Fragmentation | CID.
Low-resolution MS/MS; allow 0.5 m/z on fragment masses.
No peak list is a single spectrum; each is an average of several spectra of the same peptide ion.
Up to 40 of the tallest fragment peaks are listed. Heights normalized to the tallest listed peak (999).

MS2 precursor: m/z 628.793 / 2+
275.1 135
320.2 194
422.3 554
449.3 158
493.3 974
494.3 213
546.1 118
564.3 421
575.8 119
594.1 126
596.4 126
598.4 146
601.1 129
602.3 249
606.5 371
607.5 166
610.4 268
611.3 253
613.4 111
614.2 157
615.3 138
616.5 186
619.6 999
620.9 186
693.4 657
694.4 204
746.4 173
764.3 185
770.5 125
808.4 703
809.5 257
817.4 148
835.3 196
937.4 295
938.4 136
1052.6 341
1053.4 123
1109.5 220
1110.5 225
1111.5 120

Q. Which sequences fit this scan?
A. FGDEDSIAFQK
Certainty: 99%

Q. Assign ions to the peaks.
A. y2 275.1, b3 320.2, y3 422.3, b4 449.3, y4 493.3, y4 isotope 494.3, b5 564.3, y5 606.5, y5 isotope 607.5, parent-H2O^2 619.6, y6 693.4, y6 isotope 694.4, b7-H2O 746.4, b7 764.3, y7 808.4, y7 isotope 809.5, b8-H2O 817.4, b8 835.3, y8 937.4, y8 isotope 938.4, y9 1052.6, y9 isotope 1053.4, y10 1109.5, b10 1110.5, b10 isotope 1111.5

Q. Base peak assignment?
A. m/z 619.6 represents parent-H2O^2, namely the whole peptide after loss of water.

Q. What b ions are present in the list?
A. b3, b4, b5, b7, b8 and b10.